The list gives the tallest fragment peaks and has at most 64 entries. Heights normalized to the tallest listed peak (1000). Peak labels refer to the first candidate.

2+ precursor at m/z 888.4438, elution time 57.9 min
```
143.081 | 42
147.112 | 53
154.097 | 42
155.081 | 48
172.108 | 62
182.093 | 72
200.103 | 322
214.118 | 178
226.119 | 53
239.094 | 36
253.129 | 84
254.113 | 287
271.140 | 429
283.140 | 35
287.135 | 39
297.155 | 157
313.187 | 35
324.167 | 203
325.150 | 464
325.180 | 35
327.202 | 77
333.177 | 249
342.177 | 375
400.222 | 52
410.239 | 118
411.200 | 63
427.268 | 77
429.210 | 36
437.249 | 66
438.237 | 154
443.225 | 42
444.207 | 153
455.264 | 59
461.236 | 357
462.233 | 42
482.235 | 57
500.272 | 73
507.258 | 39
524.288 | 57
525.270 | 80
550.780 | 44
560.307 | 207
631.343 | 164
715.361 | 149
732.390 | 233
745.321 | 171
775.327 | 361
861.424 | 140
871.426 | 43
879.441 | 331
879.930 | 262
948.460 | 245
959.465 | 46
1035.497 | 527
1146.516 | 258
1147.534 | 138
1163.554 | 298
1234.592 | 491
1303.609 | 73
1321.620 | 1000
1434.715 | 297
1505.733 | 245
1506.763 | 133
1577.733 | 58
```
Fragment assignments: 1321.620 y13+ | 1035.497 y10+ | 1234.592 y12+ | 325.150 b4-NH3+ | 271.140 b3+ | 342.177 b4+ | 461.236 y4+ | 879.441 precursor-H2O++ | 200.103 b2+ | 1163.554 y11+ | 1434.715 y14+ | 254.113 b3-NH3+ | 879.930 precursor-NH3++ | 1146.516 y11-NH3+ | 333.177 y3+ | 1505.733 y15+ | 948.460 y9+ | 732.390 y7+ | 560.307 y5+ | 324.167 b4-H2O+ | 214.118 int. AAA | 631.343 y6+ | 438.237 b5-NH3+ | 444.207 y4-NH3+ | 715.361 y7-NH3+ | 861.424 y8+ | 253.129 b3-H2O+ | 525.270 b6-NH3+ | 427.268 a5+ | 327.202 int. AAAL | 1303.609 y13-H2O+ | 182.093 b2-H2O+ | 437.249 b5-H2O+ | 172.108 a2+ | 455.264 b5+ | 524.288 b6-H2O+ | 147.112 y1+ | 400.222 int. LSAQ | 143.081 int. AA | 443.225 y4-H2O+ | 287.135 int. SAQ
Proposed sequence: QAAALSAQSSETAVQGEK (prob. 99%)
Elemental formula: C72H122N22O30; Calculated monoisotopic mass: 1774.8697 Da; Precursor error: +1.9 ppm; Backbone bonds with an ion: 15 of 17; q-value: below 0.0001; Measured neutral mass: 1774.873 Da

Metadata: Sample conditions: organism: Bdellovibrio bacteriovorus; material: cells; extract: whole cell extract; method: Q Exactive, HCD, 120 min gradient. Digestion of the proteins employed trypsin. Tandem mass spectra were obtained by HCD.